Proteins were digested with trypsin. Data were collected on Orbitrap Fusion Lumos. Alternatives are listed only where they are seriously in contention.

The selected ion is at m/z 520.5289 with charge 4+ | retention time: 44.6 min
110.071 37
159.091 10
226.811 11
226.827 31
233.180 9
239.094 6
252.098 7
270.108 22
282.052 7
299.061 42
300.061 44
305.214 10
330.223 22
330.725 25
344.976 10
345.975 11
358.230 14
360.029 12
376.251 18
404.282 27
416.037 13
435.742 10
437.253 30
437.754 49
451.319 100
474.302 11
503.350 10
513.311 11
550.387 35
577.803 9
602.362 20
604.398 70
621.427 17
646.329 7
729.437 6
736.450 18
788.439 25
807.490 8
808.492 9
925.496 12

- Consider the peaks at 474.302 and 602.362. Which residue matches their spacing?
  The distance between the peaks is 128.060, which fits the residue mass of glutamine (Q), 128.059.

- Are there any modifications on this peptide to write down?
  Yes, the following: a TMTpro tag on the N-terminus.

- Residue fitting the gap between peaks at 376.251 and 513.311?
  It works out to 137.060, which fits histidine (H) (residue mass 137.059).

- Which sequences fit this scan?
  {"[TMTpro]-AHTQQFHHWQVLSR": "99%"}

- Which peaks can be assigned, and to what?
  110.071 (imm H), 788.439 (y6), 602.362 (y5), 376.251 (b1), 925.496 (y7), 513.311 (b2), 474.302 (y4), 435.742 (b5^2), 305.214 (tag ion), 159.091 (imm W), 577.803 (b7^2), 646.329 (b8^2)

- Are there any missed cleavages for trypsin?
  Zero.

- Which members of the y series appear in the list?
  y4, y5, y6 and y7.

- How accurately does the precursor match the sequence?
  The error is -0.9 ppm relative to the theoretical m/z of 520.5294.

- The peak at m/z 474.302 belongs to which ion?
  Assignment for m/z 474.302: y4, i.e. the last 4 residues (VLSR), charge 1+.